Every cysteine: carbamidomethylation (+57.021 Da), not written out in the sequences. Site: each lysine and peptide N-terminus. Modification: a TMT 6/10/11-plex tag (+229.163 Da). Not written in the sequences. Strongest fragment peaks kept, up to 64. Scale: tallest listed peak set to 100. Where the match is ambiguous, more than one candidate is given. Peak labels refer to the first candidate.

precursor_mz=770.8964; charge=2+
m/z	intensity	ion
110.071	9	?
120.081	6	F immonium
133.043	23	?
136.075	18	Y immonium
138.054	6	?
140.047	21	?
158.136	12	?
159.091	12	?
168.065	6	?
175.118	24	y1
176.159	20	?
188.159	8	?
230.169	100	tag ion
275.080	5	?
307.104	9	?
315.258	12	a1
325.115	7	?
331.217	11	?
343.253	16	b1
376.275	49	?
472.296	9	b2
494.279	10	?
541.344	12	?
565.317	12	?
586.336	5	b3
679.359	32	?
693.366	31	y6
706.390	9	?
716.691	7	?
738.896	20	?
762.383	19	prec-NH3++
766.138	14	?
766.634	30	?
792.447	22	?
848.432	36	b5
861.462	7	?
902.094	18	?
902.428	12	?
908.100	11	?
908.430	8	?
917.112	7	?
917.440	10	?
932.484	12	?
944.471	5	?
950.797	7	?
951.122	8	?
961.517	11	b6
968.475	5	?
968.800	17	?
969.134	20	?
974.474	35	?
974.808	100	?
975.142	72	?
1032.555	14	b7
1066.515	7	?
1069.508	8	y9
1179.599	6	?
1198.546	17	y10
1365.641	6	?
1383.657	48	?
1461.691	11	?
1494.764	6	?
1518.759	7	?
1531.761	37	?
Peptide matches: {"IENFDLAYGNR": 0.90}
Modifications: only the fixed ones
Chemical formula: C66[13C]4H106N17[15N]O21
Monoisotopic mass: 1539.7884 Da
Explained intensity: 28%
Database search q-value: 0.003
Taxon: Nematostella vectensis
Measured neutral mass: 1539.778 Da
Order not fixed by the main ion series: F4-D5, Y8-N10

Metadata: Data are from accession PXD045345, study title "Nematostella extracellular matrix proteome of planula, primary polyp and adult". Sample source (organism): Nematostella vectensis. Conditions of this sample: material: decellularized mesoglea (extracellular matrix). Enzyme used for proteolysis: trypsin. Instrument of acquisition: Q Exactive.